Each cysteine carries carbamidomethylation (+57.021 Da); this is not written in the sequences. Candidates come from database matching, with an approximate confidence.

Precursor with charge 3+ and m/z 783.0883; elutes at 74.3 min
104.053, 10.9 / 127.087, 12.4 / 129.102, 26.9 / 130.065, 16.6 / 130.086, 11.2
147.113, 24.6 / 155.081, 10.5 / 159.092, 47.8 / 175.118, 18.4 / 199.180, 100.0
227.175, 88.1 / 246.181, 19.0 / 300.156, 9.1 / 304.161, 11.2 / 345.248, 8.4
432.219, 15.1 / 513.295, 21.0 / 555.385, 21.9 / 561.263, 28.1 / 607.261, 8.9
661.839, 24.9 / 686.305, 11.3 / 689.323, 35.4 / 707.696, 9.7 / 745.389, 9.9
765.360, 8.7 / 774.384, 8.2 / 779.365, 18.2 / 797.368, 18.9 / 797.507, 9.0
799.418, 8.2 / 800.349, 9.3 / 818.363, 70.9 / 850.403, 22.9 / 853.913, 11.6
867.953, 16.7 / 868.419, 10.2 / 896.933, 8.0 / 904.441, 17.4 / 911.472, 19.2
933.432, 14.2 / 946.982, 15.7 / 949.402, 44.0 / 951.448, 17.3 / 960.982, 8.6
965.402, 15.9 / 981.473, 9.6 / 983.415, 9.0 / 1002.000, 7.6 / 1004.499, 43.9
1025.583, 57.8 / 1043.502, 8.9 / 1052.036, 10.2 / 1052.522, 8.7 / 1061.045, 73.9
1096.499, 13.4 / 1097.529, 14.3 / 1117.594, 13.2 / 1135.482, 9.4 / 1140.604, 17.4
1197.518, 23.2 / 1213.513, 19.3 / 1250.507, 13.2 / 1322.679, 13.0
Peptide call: ILIDASHANSGKDPMNQPLVVK
Est. probability: 99%
Elemental formula: C102H171N29O32S; Calculated mass: 2346.2366 Da; Matched intensity: 51%; Cleavages seen: 13 of 21; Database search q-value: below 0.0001
Annotated peaks: 147.113 (y1 +K) | 246.181 (y2 +V) | 345.248 (y3 +V) | 555.385 (y5 +PL) | 1025.583 (y9) | 513.295 (y9++) | 1140.604 (y10 +D) | 799.418 (y15++) | 867.953 (y16++ +H) | 911.472 (y17++ +S) | 946.982 (y18++ +A) | 1004.499 (y19++ +D) | 1061.045 (y20++ +I) | 707.696 (y20+++) | 1117.594 (y21++ +L) | 745.389 (y21+++) | 227.175 (b2 +IL) | 1322.679 (b13) | 661.839 (b13++) | 896.933 (b17++) | 1002.000 (b19++ +PL) | 129.102 (y1-H2O) | 130.086 (y1-NH3) | 1052.036 (y20-H2O++) | 1052.522 (y20-NH3++) | 199.180 (a2) | 104.053 (M immonium)
Probable second peptide in the scan: IGEVHDGAATM[Oxidation]DWMEQEQER, charge 3, m/z 783.34; its peaks: 175.118 (y1) | 300.156 (b3) | 304.161 (y2) | 432.219 (y3) | 561.263 (y4) | 689.323 (y5) | 779.365 (b8) | 818.363 (y6) | 850.403 (b9) | 949.402 (y7) | 951.448 (b10) | 1135.482 (y8) | 1213.513 (b12) | 1250.507 (y9)

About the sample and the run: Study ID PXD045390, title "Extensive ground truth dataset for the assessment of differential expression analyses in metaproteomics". Protease: trypsin. For these measurements the instrument was Orbitrap Exploris 480 and fragmentation was done by HCD.